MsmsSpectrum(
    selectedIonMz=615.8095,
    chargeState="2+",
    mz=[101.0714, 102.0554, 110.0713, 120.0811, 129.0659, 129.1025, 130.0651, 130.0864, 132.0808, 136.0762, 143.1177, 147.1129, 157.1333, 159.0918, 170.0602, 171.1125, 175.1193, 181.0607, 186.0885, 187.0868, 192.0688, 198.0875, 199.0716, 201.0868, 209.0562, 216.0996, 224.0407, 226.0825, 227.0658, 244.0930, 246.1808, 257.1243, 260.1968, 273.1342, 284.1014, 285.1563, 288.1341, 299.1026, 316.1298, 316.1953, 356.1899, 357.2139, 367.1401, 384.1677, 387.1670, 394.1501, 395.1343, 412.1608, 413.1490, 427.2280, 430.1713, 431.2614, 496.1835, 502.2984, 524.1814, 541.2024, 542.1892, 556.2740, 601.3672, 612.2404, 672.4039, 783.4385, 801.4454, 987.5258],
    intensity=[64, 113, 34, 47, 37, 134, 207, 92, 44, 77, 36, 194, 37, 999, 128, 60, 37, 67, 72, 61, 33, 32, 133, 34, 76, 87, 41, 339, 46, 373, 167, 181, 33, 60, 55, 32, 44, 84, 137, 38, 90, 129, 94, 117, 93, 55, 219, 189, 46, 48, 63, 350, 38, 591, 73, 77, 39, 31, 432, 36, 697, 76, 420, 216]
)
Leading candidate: ENWEAVAGQVK
Match probability: 99%
Precursor error: +0.3 ppm | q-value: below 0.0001 | Source protein: Probable quorum-quenching lactonase YtnP (ytnP, O34760) | Location: 161-171 | Protein's organism: Bacillus subtilis | Observed mass: 1229.604 Da | Residues the ladder does not order: E1-N2, G8-Q9
Fragment ions: {"101.0714": "immonium Q", "102.0554": "a(1)", "129.0659": "AG internal", "129.1025": "y(1)-H2O", "130.0864": "y(1)-NH3", "143.1177": "AV-CO internal", "147.1129": "y(1)", "159.0918": "immonium W", "171.1125": "AV internal", "186.0885": "GQ internal", "201.0868": "EA internal", "216.0996": "a(2)", "226.0825": "b(2)-H2O", "227.0658": "b(2)-NH3", "244.0930": "b(2)", "246.1808": "y(2)", "257.1243": "AGQ internal", "285.1563": "GQV internal", "288.1341": "WE-CO internal", "316.1298": "WE internal", "356.1899": "VAGQ internal", "357.2139": "y(3)-NH3", "387.1670": "WEA internal", "412.1608": "b(3)-H2O", "413.1490": "b(3)-NH3", "430.1713": "b(3)", "431.2614": "y(4)", "502.2984": "y(5)", "541.2024": "b(4)-H2O", "542.1892": "b(4)-NH3", "601.3672": "y(6)", "612.2404": "b(5)-H2O", "672.4039": "y(7)", "783.4385": "y(8)-H2O", "801.4454": "y(8)", "987.5258": "y(9)"}

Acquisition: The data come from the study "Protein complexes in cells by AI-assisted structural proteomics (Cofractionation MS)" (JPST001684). Material from Bacillus subtilis subsp. subtilis str. 168 was analysed. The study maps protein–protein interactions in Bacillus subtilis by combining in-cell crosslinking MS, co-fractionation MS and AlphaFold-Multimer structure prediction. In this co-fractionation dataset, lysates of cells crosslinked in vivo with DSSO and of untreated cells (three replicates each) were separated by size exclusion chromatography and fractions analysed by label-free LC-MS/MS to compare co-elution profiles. The sample: strain: 168. The proteins underwent trypsin digestion. MS instrument: Q Exactive.